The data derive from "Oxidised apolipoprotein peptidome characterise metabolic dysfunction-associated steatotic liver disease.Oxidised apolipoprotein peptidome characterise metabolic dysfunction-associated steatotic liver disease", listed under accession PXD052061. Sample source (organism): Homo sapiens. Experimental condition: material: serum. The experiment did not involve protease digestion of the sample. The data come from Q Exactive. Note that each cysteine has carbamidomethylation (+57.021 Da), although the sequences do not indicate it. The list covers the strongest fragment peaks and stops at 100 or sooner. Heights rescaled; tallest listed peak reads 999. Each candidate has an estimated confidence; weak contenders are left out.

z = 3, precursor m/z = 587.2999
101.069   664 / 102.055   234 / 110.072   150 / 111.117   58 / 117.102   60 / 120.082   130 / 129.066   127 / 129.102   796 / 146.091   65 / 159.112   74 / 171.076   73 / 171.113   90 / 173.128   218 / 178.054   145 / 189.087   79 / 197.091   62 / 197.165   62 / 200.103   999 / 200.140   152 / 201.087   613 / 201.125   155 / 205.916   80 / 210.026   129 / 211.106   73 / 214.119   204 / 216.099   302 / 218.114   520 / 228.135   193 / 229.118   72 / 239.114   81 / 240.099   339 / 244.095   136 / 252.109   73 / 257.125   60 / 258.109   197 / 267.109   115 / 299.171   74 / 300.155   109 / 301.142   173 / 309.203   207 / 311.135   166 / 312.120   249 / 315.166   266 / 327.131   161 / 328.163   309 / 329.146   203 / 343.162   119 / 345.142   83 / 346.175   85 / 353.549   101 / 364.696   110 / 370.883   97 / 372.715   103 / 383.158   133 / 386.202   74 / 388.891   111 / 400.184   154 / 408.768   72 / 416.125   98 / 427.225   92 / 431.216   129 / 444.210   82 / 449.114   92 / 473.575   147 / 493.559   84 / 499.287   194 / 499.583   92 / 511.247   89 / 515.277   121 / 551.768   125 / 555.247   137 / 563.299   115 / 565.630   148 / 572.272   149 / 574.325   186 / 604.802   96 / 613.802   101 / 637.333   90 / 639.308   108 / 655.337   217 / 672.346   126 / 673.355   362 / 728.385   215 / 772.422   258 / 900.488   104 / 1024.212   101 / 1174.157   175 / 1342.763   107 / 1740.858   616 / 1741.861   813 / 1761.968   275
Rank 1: AKDALSSVQESQVAQQA
Estimated confidence: firm
Elemental formula: C72H122N22O29
Monoisotopic mass: 1758.8748 Da
Precursor mass error: +1.7 ppm
Explained intensity: 33%
Bond coverage: 10 of 16
Organism: Homo sapiens
Order not fixed by the main ion series: A1-K2, E10-V13, Q16-A17
Fragment assignments:
mz,ion
218.11,y2 +QA
346.18,y3 +Q
200.14,b2 +AK
315.17,b3 +D
386.20,b4 +A
499.29,b5 +L
673.36,b7 +SS
772.42,b8 +V
900.49,b9 +Q
672.35,b13++
200.10,y2-H2O
201.09,y2-NH3
328.16,y3-H2O
329.15,y3-NH3
400.18,y4-NH3
655.34,b7-H2O
613.80,b12-H2O++
299.17,int QVA
300.16,int DAL
327.13,int QES-H2O
345.14,int QES
444.21,int SVQE
102.06,Imm-E